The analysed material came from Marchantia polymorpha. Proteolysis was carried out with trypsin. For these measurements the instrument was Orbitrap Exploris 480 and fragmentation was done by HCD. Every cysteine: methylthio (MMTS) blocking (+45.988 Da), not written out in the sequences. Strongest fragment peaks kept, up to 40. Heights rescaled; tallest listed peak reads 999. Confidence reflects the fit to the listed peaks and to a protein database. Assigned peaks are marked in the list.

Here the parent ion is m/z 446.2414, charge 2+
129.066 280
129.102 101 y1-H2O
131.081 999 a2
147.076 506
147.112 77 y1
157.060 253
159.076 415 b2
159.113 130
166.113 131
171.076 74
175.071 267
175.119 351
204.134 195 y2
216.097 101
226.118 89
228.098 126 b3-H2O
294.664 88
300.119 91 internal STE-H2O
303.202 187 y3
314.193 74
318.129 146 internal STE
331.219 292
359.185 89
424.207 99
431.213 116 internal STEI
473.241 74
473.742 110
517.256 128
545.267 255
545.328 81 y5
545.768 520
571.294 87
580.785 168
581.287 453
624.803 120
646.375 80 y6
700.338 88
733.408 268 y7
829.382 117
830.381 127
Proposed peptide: SASTEIVGK, 0.99
Formula: C37H66N10O15
Calculated mass: 890.4709 Da
Mass error: -3.0 ppm
Cleavages seen: 6 of 8
Protein: D-3-phosphoglycerate dehydrogenase (AXG93_1333s1150, A0A176WQX5)
Protein positions: 81-89
Organism: Marchantia polymorpha
Measured neutral mass: 890.468 Da